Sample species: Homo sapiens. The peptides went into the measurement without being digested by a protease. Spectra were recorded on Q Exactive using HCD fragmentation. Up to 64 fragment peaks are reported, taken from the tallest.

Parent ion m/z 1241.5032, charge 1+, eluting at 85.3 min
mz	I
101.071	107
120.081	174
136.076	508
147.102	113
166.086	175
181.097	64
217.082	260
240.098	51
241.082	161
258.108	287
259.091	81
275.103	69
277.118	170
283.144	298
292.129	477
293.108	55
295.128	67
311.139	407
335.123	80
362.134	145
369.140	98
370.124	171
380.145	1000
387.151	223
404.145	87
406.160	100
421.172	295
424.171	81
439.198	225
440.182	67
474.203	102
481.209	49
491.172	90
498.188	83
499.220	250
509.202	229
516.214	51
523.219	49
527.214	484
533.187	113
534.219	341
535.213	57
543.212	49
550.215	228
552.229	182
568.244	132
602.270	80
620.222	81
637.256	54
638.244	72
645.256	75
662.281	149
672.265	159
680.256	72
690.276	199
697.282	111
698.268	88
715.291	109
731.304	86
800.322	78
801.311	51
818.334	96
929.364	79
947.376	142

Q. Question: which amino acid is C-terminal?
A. Residue: phenylalanine (F).

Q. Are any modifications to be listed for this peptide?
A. None to report.

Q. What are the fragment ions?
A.
- y(1)+ +F, 166.09
- y(2)+ +E, 295.13
- y(3)+ +E, 424.17
- y(4)+ +Q, 552.23
- y(5)+ +Y, 715.29
- b(2)+ +SE, 217.08
- b(3)+ +Y, 380.15
- b(4)+ +F, 527.21
- b(5)+ +Y, 690.28
- b(6)+ +Q, 818.33
- b(7)+ +E, 947.38
- y(2)-H2O+, 277.12
- y(3)-H2O+, 406.16
- y(4)-H2O+, 534.22
- y(5)-H2O+, 697.28
- y(5)-NH3+, 698.27
- b(4)-H2O+, 509.20
- b(5)-H2O+, 672.27
- b(6)-H2O+, 800.32
- b(6)-NH3+, 801.31
- b(7)-H2O+, 929.36
- a(4)+, 499.22
- a(5)+, 662.28
- QE-H2O internal, 240.10
- EE-H2O internal, 241.08
- QE internal, 258.11
- EE internal, 259.09
- YF-CO internal, 283.14
- YQ internal, 292.13
- YF internal, 311.14
- QEE-H2O internal, 369.14
- QEE internal, 387.15
- YQE internal, 421.17
- FYQ internal, 439.20
- EYF internal, 440.18
- YFY internal, 474.20
- YQEE internal, 550.22
- Q immonium, 101.07
- F immonium, 120.08
- Y immonium, 136.08

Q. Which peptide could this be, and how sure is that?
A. {"SEYFYQEEF": "confident, 99%"}

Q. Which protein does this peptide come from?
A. Nuclear pore complex protein Nup205 (NUP205, Q92621), residues 379 to 387.

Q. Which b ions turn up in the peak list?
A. b2, b3, b4, b5, b6 and b7.

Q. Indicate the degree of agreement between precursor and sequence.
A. Referenced to the computed m/z of 1241.4997, the error is +2.8 ppm.